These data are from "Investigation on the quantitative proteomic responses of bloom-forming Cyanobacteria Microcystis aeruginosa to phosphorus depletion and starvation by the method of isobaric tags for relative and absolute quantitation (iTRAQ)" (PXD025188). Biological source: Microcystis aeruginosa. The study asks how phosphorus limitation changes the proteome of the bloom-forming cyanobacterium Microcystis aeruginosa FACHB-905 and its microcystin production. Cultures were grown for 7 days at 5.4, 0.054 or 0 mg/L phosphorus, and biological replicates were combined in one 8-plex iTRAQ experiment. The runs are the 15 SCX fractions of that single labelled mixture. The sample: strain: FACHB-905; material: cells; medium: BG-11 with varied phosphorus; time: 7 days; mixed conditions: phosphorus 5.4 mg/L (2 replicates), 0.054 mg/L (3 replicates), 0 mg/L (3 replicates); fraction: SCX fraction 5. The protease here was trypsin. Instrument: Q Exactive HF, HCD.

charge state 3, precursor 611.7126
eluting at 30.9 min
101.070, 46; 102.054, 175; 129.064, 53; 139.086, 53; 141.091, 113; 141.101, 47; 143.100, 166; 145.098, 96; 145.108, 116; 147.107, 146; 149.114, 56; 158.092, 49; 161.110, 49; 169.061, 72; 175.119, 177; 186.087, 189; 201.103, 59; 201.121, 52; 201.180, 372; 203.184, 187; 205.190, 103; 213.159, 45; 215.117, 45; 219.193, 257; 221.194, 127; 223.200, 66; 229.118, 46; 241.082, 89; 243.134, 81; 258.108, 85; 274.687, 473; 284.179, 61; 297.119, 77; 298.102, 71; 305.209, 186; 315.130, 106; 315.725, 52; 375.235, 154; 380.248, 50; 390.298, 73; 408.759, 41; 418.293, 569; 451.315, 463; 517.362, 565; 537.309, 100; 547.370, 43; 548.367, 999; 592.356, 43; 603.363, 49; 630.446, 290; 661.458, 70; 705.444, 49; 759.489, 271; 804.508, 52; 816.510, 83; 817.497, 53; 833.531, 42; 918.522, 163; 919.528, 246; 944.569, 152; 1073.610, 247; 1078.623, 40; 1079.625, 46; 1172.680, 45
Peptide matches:
  (itraq8)-IVLEGQEVLPK(itraq8), confident, 99%
Formula: C70[13C]14H145N19[15N]2O23; Calculated mass: 1832.1233 Da; Matched intensity: 59%; Backbone bonds with an ion: 10 of 10; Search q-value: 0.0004; From protein: Multidrug MFS transporter (MAE_25420, B0JI66); Position in protein: 272-282; Taxon: Microcystis aeruginosa; Residues the ladder does not order: none
Assigned peaks:
ion	m/z
y1	451.315
y2	548.367
y2++	274.687
y3	661.458
b1	418.293
b2	517.362
b3	630.446
b4	759.489
b5	816.510
b6	944.569
b7	1073.610
b8	1172.680
a1	390.298
internal GQ-CO	158.092
internal GQ	186.087
internal EV-CO	201.121
internal VL	213.159
internal EV	229.118
internal LE	243.134
internal QE	258.108
internal EGQ-H2O	297.119
internal EGQ	315.130
imm(Q)	101.070
imm(E)	102.054
cleaved tag	305.209